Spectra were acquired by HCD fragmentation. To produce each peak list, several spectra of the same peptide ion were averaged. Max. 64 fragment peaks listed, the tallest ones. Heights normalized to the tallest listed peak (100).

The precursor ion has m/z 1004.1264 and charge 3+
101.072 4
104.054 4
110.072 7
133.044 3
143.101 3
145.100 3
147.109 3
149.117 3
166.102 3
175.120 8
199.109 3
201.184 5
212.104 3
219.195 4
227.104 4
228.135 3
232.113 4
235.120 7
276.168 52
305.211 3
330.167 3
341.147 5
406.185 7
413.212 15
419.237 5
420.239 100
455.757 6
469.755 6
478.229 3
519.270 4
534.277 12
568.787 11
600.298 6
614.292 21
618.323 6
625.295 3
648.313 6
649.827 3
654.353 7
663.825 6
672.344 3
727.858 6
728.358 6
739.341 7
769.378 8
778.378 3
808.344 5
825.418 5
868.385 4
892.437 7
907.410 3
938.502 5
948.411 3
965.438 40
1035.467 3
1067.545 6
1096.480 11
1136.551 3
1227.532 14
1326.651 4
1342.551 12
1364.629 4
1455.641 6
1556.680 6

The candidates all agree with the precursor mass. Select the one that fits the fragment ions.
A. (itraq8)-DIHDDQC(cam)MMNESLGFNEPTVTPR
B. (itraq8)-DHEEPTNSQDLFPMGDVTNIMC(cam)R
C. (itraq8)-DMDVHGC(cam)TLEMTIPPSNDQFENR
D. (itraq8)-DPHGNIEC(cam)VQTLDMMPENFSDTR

Selected: D, (itraq8)-DPHGNIEC(cam)VQTLDMMPENFSDTR.

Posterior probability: 99%
Matched peaks: b1 (420.239), y2 (276.168), y8 (965.438), b8++ (614.292), b5++ (413.212), b7++ (534.277), y11 (1342.551), y9 (1096.480), y1 (175.120), b11-H2O++ (769.378), b13++ (892.437), y6 (739.341), b3 (654.353), int. PH (235.120), int. PHGN (406.185), Imm-H (110.072), b6++ (469.755), y13 (1556.680), b9++ (663.825), b10++ 13C (728.358), b10++ (727.858), int. PHGNIE (648.313), y12 (1455.641), b7 (1067.545), b5 (825.418), int. PEN (341.147), b6 (938.502), int. PHGNI (519.270), b9 (1326.651), int. PE (227.104), Imm-Q (101.072), y7 (868.385), Imm-M (104.054), y8-NH3 (948.411), int. TLD (330.167), int. PE-CO (199.109), y4 (478.229), intact tag (305.211), b11++ (778.378), Imm-C(cam) (133.044), int. NI (228.135), y5 (625.295)